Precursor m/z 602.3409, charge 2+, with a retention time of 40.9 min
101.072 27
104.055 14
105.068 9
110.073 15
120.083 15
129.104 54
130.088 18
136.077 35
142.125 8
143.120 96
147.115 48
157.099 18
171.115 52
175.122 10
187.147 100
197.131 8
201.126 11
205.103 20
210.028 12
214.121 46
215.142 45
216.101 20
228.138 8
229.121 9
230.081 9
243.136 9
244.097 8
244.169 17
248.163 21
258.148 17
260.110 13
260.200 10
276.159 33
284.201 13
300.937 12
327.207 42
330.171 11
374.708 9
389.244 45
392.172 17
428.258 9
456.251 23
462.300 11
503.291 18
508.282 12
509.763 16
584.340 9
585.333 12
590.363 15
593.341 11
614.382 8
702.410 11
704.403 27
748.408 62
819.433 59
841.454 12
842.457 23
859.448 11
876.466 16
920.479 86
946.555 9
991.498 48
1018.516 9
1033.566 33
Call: GILTDNGATITK [0.99]
Mods: none
Molecular formula: C51H90N14O19
Theoretical neutral mass: 1202.6507 Da
Cleavages seen: 8 of 11
Source protein: Small ribosomal subunit protein bS6 (rpsF, A0AB35G1K2)
Location: 29-40
Taxon: Leuconostoc gelidum
Termini: one end was not made by the enzyme
Ion assignments:
* 129.104 = y1-H2O+
* 130.088 = y1-NH3+
* 143.120 = a2+
* 147.115 = y1+
* 171.115 = b2+
* 248.163 = y2+
* 284.201 = b3+
* 330.171 = int. LTD
* 462.300 = y4+
* 508.282 = y10-H2O++
* 590.363 = y6+
* 593.341 = parent-H2O++
* 704.403 = y7+
* 819.433 = y8+
* 920.479 = y9+
* 1033.566 = y10+

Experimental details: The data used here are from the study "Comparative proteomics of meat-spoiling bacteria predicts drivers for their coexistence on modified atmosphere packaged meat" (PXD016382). Recorded for this sample: material: bacterial cells; medium: meat simulation medium; time: exponential growth phase. Enzymatic digestion was performed using trypsin. Precursors were fragmented using HCD; instrument: Q Exactive HF-X.